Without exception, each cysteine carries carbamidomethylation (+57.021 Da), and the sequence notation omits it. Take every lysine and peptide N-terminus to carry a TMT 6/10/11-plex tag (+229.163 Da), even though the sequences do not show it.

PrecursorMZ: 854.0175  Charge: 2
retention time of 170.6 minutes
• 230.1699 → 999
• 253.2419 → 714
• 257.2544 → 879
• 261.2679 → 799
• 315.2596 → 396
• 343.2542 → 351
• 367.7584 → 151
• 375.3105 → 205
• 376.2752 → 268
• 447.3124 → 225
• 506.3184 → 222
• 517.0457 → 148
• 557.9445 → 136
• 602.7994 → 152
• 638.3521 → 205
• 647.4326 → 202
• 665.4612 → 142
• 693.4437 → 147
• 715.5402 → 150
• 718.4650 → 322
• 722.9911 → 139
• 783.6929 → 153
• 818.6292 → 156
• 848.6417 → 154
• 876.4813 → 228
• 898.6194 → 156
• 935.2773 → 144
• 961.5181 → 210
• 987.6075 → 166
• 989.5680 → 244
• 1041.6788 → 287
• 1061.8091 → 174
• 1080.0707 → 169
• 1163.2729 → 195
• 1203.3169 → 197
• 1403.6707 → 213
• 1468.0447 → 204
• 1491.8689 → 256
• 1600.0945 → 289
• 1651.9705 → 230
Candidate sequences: {"IYCPLLATVAK": 0.99}
Precursor mass error: -0.1 ppm
Intensity explained: 37%
Taxon: Mytilus galloprovincialis
Order not shown by the fragments: P4-L5, T8-V9
Marked peaks:
* 230.17 = cleaved tag
* 315.26 = a1
* 343.25 = b1
* 718.47 = y5
* 1041.68 = y8
* 376.28 = y1
* 989.57 = b6
* 876.48 = b5
* 447.31 = y2
* 506.32 = b2
* 638.35 = a3
* 647.43 = y4

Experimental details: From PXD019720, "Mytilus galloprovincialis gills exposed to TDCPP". The sample material stems from Mytilus galloprovincialis. Conditions of this sample: run type: fraction series; material: gills; mixed conditions: control, solvent control (acetone) and TDCPP 10 µg/L at 7 and 28 days; extract: high pH reversed-phase peptide fraction; fraction: fraction 8. For digestion, trypsin was used. Data acquired on LTQ Orbitrap Elite.